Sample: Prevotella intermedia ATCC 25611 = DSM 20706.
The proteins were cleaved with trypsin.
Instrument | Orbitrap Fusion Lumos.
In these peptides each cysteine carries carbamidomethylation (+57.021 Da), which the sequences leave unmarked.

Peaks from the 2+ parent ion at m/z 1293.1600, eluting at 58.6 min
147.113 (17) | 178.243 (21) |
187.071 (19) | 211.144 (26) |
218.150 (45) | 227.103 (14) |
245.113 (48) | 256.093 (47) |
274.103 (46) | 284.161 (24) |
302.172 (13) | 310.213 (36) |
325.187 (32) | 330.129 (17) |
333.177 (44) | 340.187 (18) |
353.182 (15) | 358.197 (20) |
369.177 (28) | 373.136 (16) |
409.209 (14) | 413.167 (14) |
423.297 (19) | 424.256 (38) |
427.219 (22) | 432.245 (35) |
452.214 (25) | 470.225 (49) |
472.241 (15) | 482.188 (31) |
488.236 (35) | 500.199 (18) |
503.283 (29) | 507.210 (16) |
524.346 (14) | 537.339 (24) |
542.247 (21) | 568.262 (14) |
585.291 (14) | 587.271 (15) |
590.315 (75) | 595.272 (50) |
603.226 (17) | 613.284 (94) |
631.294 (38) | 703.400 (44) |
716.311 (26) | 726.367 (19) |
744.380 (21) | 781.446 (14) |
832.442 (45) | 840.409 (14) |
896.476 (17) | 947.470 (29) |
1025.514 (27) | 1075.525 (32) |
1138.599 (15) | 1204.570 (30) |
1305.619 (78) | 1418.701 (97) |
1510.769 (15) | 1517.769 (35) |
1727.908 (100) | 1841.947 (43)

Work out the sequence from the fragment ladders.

The uncharged mass of the precursor at m/z 1293.1600 (2+) is 2584.305 Da.

y series, C-terminal end first, starting from the mass of water plus a proton (19.018):
y1 147.113: +128.095 = K
y2 218.150: +71.037 = A
y3 333.177: +115.027 = D
y4 432.245: +99.068 = V
y5 503.283: +71.038 = A
y6 590.315: +87.032 = S
y7 703.400: +113.085 = L/I
y8 832.442: +129.042 = E
y9 947.470: +115.028 = D
y10 1075.525: +128.055 = Q
y11 1204.570: +129.045 = E
y12 1305.619: +101.049 = T
y13 1418.701: +113.082 = L/I
y14 1517.769: +99.068 = V
y16 1727.908: +210.139 = a mass that would fit L/I + P
y17 1841.947: +114.039 = N
Delta mass, final y ion to intact peptide (MH+): 743.37 = an unassigned stretch

b series | from N-terminus | start H+ (1.007):
b(n) 187.071: +186.064 = a mass that would fit W, or A + D, or E + G
b(n) 274.103: +87.032 = S
b(n) 488.236: +214.133 = a mass that would fit L/I + T
b(n) 631.294: +143.058 = E(+14.02)
b(n) 744.380: +113.086 = L/I

So far the sequence reads (186.064 Da)S(214.133 Da)E[+14.0157]LN(210.139 Da)VLTEQDELSAVDAK, with masses in place of the unread parts. Read L as L or I.

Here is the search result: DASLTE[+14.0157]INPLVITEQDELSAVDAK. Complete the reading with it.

- DA: calculated 186.064, observed 186.064
- LT: calculated 214.132, observed 214.133
- PL: calculated 210.137, observed 210.139
Peptide mass: 2584.312 Da (calculated).

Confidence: 0.90
Fragment annotation: 147.113 y1, 218.150 y2, 333.177 y3, 432.245 y4, 503.283 y5, 590.315 y6, 703.400 y7, 832.442 y8, 947.470 y9, 1075.525 y10, 1204.570 y11, 1305.619 y12, 1418.701 y13, 1517.769 y14, 1727.908 y16, 1841.947 y17, 187.071 b2, 274.103 b3, 488.236 b5, 631.294 b6, 744.380 b7, 256.093 b3-H2O, 369.177 b4-H2O, 470.225 b5-H2O, 613.284 b6-H2O, 726.367 b7-H2O, 840.409 b8-H2O, 211.144 PL internal, 227.103 TE[+14.0157]-H2O internal, 245.113 TE[+14.0157] internal, 284.161 SLT-H2O internal, 302.172 SLT internal, 310.213 PLV internal, 325.187 INP internal, 340.187 LTE[+14.0157]-H2O internal, 358.197 LTE[+14.0157] internal, 373.136 EQD internal, 423.297 PLVI internal, 424.256 NPLV internal, 472.241 TE[+14.0157]IN internal, 524.346 PLVIT internal